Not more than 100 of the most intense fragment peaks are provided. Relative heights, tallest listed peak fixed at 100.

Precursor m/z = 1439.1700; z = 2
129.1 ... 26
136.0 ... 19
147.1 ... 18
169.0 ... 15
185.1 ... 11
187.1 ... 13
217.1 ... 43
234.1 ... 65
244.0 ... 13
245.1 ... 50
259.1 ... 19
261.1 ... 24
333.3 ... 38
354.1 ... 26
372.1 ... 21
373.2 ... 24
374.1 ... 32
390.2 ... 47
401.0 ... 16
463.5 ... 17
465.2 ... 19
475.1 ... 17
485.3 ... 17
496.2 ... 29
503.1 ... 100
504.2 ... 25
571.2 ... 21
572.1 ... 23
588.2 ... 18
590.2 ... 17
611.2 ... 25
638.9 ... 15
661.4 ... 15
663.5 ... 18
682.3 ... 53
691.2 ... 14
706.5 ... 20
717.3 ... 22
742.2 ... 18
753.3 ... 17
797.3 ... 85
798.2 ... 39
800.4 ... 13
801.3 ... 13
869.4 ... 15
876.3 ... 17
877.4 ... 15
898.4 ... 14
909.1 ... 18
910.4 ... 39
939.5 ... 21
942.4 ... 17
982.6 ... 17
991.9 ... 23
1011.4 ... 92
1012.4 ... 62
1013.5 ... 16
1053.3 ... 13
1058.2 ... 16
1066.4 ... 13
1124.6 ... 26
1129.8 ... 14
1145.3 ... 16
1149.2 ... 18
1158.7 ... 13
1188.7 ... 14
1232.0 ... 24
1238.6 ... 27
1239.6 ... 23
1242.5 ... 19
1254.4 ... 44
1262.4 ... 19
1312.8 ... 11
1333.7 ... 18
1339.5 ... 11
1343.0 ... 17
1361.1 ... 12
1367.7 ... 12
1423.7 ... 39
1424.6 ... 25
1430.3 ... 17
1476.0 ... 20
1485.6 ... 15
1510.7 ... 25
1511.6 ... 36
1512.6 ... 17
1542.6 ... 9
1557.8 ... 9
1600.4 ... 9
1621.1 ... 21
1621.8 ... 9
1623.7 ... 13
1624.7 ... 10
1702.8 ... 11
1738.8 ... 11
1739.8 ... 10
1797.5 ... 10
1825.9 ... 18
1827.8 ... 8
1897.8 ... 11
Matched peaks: 147.1 = y1, 234.1 = y2, 333.3 = y3, 496.2 = y4, 611.2 = y5, 682.3 = y6, 797.3 = y7, 910.4 = y8, 1011.4 = y9, 1124.6 = y10, 1238.6 = y11, 1423.7 = y13, 1510.7 = y14, 1623.7 = y15, 1738.8 = y16, 1825.9 = y17, 245.1 = b2, 374.1 = b3, 503.1 = b4, 1254.4 = b11, 1511.6 = b14, 129.1 = y1-H2O, 485.3 = b4-H2O, 217.1 = a2, 475.1 = a4, 588.2 = a5, 1339.5 = a12, 1430.3 = prec-H2O²⁺, 136.0 = imm(Y), 504.2 = b4 isotope, 798.2 = y7 isotope, 1012.4 = y9 isotope, 1239.6 = y11 isotope, 1424.6 = y13 isotope, 1512.6 = b14 isotope, 1624.7 = y15 isotope, 1739.8 = y16 isotope
Putative peptide: LMEEISYDASDLSGQNITIDADYVSK
Conf.: 0.98
Mods: none
Theoretical neutral mass: 2876.3274 Da
Explained intensity: 54%
Bonds covered: 20 of 25
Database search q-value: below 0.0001

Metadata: The protease used was trypsin. Spectra were recorded on Orbitrap Fusion using HCD fragmentation. Fragment tolerance: 0.5 m/z.